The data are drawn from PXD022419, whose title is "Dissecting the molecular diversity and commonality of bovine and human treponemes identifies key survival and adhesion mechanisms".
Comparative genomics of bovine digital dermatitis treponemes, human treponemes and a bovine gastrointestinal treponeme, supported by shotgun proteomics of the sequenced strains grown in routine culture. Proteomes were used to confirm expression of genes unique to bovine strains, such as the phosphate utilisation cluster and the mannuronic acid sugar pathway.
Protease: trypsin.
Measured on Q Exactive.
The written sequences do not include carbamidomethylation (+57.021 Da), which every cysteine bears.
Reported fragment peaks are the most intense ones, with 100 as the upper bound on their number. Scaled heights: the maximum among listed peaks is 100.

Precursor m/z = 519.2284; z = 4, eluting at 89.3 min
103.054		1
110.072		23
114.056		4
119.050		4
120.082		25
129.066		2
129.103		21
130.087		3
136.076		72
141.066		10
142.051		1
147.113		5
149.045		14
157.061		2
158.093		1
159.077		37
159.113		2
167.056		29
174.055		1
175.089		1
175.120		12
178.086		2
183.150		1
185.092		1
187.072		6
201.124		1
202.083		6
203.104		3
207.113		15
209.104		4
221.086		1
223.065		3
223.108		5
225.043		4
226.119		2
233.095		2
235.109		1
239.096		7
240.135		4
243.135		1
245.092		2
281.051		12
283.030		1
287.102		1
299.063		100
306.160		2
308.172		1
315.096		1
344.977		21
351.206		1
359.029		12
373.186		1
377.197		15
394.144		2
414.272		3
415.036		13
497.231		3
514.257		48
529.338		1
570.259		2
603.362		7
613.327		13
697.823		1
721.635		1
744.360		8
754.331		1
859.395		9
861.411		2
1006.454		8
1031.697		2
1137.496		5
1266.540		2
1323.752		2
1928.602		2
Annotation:
175.120  y1 +R
306.160  y2 +M
377.197  y3 +A
514.257  y4 +H
613.327  y5 +V
744.360  y6 +M
859.395  y7 +D
1006.454  y8 +F
1137.496  y9 +M
1266.540  y10 +E
697.823  y11^2 +K
187.072  b2 +DA
158.093  y1-17
497.231  y4-17
159.077  a2
202.083  internal-SN
207.113  internal-AY-28
209.104  internal-HA
235.109  internal-AY
308.172  internal-VHA
394.144  internal-MFD
110.072  H immonium
120.082  F immonium
136.076  Y immonium
Best match: DAYSNEKEMFDMVHAMR
How sure: near certain
Elemental formula: C87H132N24O29S3 | Calculated mass: 2072.8754 Da | Error: +4.4 ppm | Backbone bonds with an ion: 12 of 16 | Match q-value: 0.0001 | Observed mass: 2072.884 Da | Residues the ladder does not order: D1-A2, Y3-E6